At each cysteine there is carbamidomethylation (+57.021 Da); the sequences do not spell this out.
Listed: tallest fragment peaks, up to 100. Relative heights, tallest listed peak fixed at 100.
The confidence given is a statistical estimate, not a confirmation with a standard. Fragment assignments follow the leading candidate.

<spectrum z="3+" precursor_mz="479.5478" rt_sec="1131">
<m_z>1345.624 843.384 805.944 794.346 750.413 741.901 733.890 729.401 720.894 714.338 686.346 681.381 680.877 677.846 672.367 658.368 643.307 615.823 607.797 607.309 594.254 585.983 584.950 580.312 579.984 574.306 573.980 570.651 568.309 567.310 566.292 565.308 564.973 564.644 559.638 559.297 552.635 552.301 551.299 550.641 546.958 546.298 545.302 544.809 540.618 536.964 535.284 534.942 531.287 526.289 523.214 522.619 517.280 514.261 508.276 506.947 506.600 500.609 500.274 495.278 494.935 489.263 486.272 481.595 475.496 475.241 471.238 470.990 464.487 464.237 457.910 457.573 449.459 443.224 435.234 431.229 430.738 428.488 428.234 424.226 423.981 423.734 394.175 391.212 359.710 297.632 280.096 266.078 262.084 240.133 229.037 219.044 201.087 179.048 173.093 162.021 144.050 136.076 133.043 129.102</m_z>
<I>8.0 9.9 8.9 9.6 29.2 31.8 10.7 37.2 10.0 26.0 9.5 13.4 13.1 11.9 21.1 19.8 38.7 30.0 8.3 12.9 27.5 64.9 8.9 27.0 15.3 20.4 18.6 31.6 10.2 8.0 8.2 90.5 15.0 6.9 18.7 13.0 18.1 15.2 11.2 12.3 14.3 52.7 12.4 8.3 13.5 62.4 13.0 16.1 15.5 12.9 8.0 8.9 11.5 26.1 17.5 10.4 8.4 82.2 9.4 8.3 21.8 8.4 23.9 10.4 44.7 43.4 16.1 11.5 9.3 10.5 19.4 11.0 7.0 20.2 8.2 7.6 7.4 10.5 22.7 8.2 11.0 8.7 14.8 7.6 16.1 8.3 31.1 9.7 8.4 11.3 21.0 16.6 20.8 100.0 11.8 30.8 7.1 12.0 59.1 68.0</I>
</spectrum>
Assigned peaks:
* 266.078 = y2 +CS
* 394.175 = y3 +K
* 523.214 = y4 +E
* 594.254 = y5 +A
* 297.632 = y5^2
* 794.346 = y7 +AE
* 443.224 = b5
* 514.261 = b6 +A
* 643.307 = b7 +E
* 714.338 = b8 +A
* 843.384 = b9 +E
* 686.346 = a8
* 133.043 = immonium C(cam)
Match: KGGEAAEAEAEKCS (strong)
Modified residues: only the fixed ones
Chemical formula: C56H93N17O25S
Calculated monoisotopic mass: 1435.6249 Da
Precursor error: -2.3 ppm
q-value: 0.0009
Source protein: Metallothionein-3 (MT3, P25713)
Taxon: Homo sapiens
Measured neutral mass: 1435.622 Da
Cleavage: one end was not made by the enzyme

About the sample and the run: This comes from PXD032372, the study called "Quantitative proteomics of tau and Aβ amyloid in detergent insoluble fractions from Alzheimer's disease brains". organism=Homo sapiens. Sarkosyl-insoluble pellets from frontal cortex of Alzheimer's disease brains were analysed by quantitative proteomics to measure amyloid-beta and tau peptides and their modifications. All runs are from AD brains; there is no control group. Sample conditions: material: frontal cortex; clinical group: Alzheimer's disease. The proteins were cleaved with Lys-N. The instrument in this experiment was Orbitrap Eclipse; ions were fragmented by HCD.